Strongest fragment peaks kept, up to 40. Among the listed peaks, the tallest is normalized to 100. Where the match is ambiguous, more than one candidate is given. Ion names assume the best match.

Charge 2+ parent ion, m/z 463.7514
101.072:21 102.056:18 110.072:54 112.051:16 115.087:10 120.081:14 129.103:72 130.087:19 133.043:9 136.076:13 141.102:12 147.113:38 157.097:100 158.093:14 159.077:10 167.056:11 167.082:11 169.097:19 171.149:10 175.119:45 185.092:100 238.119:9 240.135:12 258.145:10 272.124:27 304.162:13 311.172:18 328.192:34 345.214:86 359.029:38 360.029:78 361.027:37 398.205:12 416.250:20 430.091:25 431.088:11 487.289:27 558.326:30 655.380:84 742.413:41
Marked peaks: [(147.113, "y1"), (345.214, "y3"), (416.250, "y4"), (487.289, "y5"), (558.326, "y6"), (655.380, "y7"), (328.192, "y7(2+)"), (742.413, "y8"), (185.092, "b2"), (272.124, "b3"), (129.103, "y1-H2O"), (130.087, "y1-NH3"), (167.082, "b2-H2O"), (157.097, "a2"), (141.102, "internal PA-CO"), (169.097, "internal PA"), (240.135, "internal PAA"), (311.172, "internal PAAA")]
Top candidate: SPSPAAAPTK
Est. probability: 0.99
Alternatives: -
PTMs: none
Monoisotopic mass: 925.4869 Da
Precursor mass error: +1.5 ppm
Intensity explained: 61%
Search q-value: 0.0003
Precursor neutral mass: 925.488 Da
Stretches of unproven order: S1-P2, P8-T9

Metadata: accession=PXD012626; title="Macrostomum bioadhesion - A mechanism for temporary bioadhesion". Sample origin: Macrostomum lignano. Conditions of this sample: strain: DV1; material: tail tissue; extract: deglycosylated. Peptides were produced with trypsin as the protease. Instrument: Q Exactive (fragmentation by HCD).